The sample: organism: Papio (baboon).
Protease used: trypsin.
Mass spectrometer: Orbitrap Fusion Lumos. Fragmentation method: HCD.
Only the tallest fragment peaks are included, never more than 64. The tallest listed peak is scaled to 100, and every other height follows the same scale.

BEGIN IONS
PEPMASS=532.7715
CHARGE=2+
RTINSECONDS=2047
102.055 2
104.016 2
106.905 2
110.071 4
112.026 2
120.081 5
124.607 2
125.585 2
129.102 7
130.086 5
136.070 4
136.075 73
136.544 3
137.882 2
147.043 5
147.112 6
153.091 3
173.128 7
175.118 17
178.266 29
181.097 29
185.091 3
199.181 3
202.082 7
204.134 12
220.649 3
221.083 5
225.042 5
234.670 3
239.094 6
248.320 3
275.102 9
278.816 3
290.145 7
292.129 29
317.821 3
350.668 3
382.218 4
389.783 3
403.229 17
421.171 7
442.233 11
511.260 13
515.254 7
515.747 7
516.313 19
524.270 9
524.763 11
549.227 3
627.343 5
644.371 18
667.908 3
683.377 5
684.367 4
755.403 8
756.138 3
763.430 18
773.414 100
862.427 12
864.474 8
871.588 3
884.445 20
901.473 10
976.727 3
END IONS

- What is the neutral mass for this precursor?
  Taking the proton mass 1.00728 off the m/z and then multiplying by 2 gives 1063.528 Da.

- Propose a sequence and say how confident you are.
  YQEQLLDR
Posterior probability: 0.99

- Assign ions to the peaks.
  175.118 [y1 +R], 290.145 [y2 +D], 403.229 [y3 +L], 516.313 [y4 +L], 644.371 [y5 +Q], 773.414 [y6 +E], 901.473 [y7 +Q], 292.129 [b2 +YQ], 421.171 [b3 +E], 549.227 [b4 +Q], 627.343 [y5-NH3], 755.403 [y6-H2O], 884.445 [y7-NH3], 442.233 [y7-H2O(2+)], 275.102 [b2-NH3], 102.055 [immonium E], 136.075 [immonium Y]